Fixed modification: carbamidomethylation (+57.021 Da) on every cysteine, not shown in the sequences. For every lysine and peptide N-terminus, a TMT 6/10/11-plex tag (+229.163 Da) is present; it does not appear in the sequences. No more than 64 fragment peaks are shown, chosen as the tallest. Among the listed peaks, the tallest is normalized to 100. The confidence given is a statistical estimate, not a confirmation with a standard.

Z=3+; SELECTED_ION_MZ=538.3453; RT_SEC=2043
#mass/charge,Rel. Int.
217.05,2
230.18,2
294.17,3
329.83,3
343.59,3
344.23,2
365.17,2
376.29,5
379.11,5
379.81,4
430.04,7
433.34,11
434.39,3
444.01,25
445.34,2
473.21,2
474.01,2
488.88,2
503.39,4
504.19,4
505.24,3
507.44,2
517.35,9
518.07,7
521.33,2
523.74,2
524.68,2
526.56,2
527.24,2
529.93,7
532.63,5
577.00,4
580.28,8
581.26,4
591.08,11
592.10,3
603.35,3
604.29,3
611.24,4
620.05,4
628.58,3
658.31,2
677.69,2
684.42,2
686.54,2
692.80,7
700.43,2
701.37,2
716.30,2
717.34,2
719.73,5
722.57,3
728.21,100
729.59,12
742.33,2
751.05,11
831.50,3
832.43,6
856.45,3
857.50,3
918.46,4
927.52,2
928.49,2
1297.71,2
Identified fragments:
ion	m/z
y1+ +K	376.29
y2+ +G	433.34
y3+ +F	580.28
y5+ +EF	856.45
y6+ +A	927.52
b2+ +KV	686.54
b4++ +AE	444.01
b5++ +F	517.35
b6++ +F	591.08
a3+	729.59
y2+ isotope	434.39
Sequences that fit: {"KVAEFFGK": "very strong, 99%"}
Mods: only the fixed ones | Formula: C69[13C]12H128N13[15N]3O17 | Theoretical neutral mass: 1611.9957 Da | Precursor mass error: +11.4 ppm | Intensity explained: 25% | Bond coverage: 6 of 7 | From protein: Chaperone protein DnaK (dnaK, P0A6Z0) | Species: Escherichia coli | Stretches of unproven order: K1-V2

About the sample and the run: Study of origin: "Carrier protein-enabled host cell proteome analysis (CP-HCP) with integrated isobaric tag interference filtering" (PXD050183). The biological source of the sample is Escherichia coli. The study tests how a high-abundance recombinant protein (BSA) interferes with quantification of E. coli host cell proteins in TMT-multiplexed carrier-proteome experiments. It compares MS2 and MS3 (SPS with real-time search) acquisition methods and introduces an interference detection channel to flag co-isolation and co-fragmentation. Proteolysis: trypsin. MS/MS on Orbitrap Fusion, fragmentation by CID. Expect fragment mass errors of up to 0.5 m/z.